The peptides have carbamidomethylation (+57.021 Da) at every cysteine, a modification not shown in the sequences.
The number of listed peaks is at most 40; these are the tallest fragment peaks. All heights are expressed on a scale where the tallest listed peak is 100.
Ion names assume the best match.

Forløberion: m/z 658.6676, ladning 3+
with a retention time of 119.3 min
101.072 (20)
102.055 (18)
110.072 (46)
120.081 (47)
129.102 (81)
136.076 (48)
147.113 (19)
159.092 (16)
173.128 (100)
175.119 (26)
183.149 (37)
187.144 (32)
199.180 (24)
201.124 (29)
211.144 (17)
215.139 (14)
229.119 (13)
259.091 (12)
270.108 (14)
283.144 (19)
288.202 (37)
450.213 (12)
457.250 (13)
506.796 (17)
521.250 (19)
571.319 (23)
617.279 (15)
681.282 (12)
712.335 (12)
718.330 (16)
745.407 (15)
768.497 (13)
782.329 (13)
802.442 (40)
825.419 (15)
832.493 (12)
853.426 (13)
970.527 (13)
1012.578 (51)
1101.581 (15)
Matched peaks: a1 = 102.055, y1 = 175.119, y2 = 288.202, y10++ = 506.796, y8 = 802.442, y10 = 1012.578
Peptide call: (fo)-TSSAEM(ox)PTIPLGSAVEAIR
Probability correct: 0.10
Not ruled out: TSS(fo)AEM(ox)PTIPLGSAVEAIR - 0.10; TS(fo)SAEM(ox)PTIPLGSAVEAIR - 0.10; TSSAEM(ox)PT(fo)IPLGSAVEAIR - 0.05; something else - 0.65
These differ only in where the modification sits.
Observed mass: 1972.981 Da

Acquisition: Biological source: Mus musculus. Sample details: genotype: wild type; material: heart; extract: integral membrane fraction (carbonate-extracted); time: adult. Proteolytic enzyme: trypsin.